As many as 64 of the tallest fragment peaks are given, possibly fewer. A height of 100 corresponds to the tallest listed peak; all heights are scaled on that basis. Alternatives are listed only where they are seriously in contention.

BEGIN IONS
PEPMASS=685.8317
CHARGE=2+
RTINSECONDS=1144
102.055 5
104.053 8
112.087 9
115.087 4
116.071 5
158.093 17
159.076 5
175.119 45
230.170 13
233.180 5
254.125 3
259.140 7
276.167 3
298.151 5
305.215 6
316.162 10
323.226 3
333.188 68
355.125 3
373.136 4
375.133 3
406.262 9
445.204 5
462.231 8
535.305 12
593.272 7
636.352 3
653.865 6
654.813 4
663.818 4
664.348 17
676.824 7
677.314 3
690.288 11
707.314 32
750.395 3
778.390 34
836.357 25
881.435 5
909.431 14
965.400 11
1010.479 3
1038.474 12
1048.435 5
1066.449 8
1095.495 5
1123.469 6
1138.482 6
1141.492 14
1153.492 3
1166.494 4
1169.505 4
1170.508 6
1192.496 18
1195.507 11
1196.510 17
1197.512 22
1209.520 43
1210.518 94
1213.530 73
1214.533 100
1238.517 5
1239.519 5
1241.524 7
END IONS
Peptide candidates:
- [TMTpro]-TEENMEGTR, 0.99
Modified residues: a TMTpro tag on the N-terminus
Mass error: +1.5 ppm
Cleavages seen: 8 of 8
Order taken from the database: none
Fragment assignments: y(3) at 333.188; y(1) at 175.119; b(4) at 778.390; y(6) at 707.314; y(7) at 836.357; y(1)-17 at 158.093; b(3) at 664.348; b(5) at 909.431; b(6) at 1038.474; b(2) at 535.305; y(6)-17 at 690.288; y(8) at 965.400; y(3)-17 at 316.162; R-17 immonium at 112.087; b(1) at 406.262; M immonium at 104.053; y(4) at 462.231; y(2)-17 at 259.140; y(5) at 593.272; p-18(2+) at 676.824; tag ion at 305.215; E immonium at 102.055; b(7) at 1095.495; y(4)-17 at 445.204; internal-GT at 159.076; a(5) at 881.435; internal-EEN at 373.136; internal-EEN-18 at 355.125; a(6) at 1010.479; y(2) at 276.167; a(4) at 750.395; internal-ENM at 375.133; p-17(2+) at 677.314; a(3) at 636.352

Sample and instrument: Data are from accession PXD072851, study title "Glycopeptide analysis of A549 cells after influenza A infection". Host proteins cross-linked to influenza A haemagglutinin were knocked down by siRNA in A549 cells, and the effect on the host proteome and on haemagglutinin glycosylation after infection was measured. Full proteome and glycopeptide-enriched samples were TMT-labelled, pooled and pre-fractionated before LC-MS/MS; these runs are full-proteome fractions of one TMT set. Sample conditions: organism: Homo sapiens; influenza A virus; strain: A549; material: cells; fraction: F14. The sample was digested using trypsin. The experiment used HCD for fragmentation.